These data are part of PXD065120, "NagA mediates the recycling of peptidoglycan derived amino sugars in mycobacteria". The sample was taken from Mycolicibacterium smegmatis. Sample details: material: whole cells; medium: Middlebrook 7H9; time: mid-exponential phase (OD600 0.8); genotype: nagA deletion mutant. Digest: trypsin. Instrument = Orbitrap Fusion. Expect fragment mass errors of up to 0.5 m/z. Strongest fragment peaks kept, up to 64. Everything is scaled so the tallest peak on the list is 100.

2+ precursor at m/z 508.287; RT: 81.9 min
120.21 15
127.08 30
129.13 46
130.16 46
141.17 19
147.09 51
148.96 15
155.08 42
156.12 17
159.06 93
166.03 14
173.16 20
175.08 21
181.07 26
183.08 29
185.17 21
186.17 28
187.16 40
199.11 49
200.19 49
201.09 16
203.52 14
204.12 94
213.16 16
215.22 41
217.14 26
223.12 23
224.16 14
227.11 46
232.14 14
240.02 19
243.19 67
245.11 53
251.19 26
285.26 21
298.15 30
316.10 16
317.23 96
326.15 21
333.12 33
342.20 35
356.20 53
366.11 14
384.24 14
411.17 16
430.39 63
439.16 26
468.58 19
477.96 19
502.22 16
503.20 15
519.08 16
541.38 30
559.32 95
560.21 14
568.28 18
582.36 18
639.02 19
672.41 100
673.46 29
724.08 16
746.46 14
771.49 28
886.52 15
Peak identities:
| m/z | ion |
|---|---|
| 147.09 | y1 |
| 204.12 | y2 |
| 317.23 | y3 |
| 430.39 | y4 |
| 559.32 | y5 |
| 672.41 | y6 |
| 771.49 | y7 |
| 886.52 | y8 |
| 245.11 | b2 |
| 129.13 | y1-H2O |
| 186.17 | y2-H2O |
| 227.11 | b2-H2O |
| 326.15 | b3-H2O |
| 439.16 | b4-H2O |
| 568.28 | b5-H2O |
| 217.14 | a2 |
| 316.10 | a3 |
| 560.21 | y5 iso1 |
| 673.46 | y6 iso1 |
What it could be:
  EDVLEILGK | 0.99
Formula: C45H78N10O16; From protein: Sulfurtransferase (MSMEG_1809, A0QTE3); Location: 163-171; Organism: Mycolicibacterium smegmatis; Precursor neutral mass: 1014.559 Da; Order not shown by the fragments: none